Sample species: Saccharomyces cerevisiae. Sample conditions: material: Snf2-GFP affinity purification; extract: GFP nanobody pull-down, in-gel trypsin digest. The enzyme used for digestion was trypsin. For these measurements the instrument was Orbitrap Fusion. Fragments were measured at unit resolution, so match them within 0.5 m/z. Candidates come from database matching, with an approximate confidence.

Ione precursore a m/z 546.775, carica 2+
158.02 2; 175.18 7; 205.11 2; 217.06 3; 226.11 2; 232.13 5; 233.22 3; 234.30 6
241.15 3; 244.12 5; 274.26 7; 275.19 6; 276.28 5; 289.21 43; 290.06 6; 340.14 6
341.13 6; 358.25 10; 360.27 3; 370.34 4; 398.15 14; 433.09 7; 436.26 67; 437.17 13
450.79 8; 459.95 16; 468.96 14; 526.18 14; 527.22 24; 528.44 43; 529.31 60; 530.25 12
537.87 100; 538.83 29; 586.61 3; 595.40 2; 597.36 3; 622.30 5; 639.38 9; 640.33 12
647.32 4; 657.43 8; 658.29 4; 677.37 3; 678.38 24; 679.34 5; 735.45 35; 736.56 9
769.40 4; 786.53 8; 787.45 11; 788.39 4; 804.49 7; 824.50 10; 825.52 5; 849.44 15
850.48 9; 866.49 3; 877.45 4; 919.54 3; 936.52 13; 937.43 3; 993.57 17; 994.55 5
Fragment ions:
  175.18 y(1)
  226.11 b(3)-H2O
  232.13 y(2)
  244.12 b(3)
  289.21 y(3)
  340.14 b(4)-H2O
  341.13 b(4)-NH3
  358.25 b(4)
  398.15 b(5)-NH3
  436.26 y(4)
  437.17 y(4) 13C
  459.95 y(9)-H2O 2+
  468.96 y(9) 2+
  527.22 b(6)-NH3
  537.87 prec-H2O 2+
  639.38 b(7)-H2O
  640.33 b(7)-NH3
  657.43 b(7)
  658.29 b(7) 13C
  678.38 y(6)
  679.34 y(6) 13C
  735.45 y(7)
  736.56 y(7) 13C
  786.53 b(8)-H2O
  787.45 b(8)-NH3
  788.39 b(8)-NH3 13C
  804.49 b(8)
  849.44 y(8)
  850.48 y(8) 13C
  919.54 y(9)-NH3
  936.52 y(9)
  937.43 y(9) 13C
  993.57 y(10)
  994.55 y(10) 13C
Peptide: VGSNGELFGGR
Posterior probability: 99%
Modifications: none
Formula: C46H73N15O16
Calculated monoisotopic mass: 1091.5360 Da
Intensity explained: 66%
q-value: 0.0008
Protein: SWI/SNF global transcription activator complex subunit SWP82 (SWP82, P43554)
Precursor neutral mass: 1091.535 Da
Order not shown by the fragments: E6-L7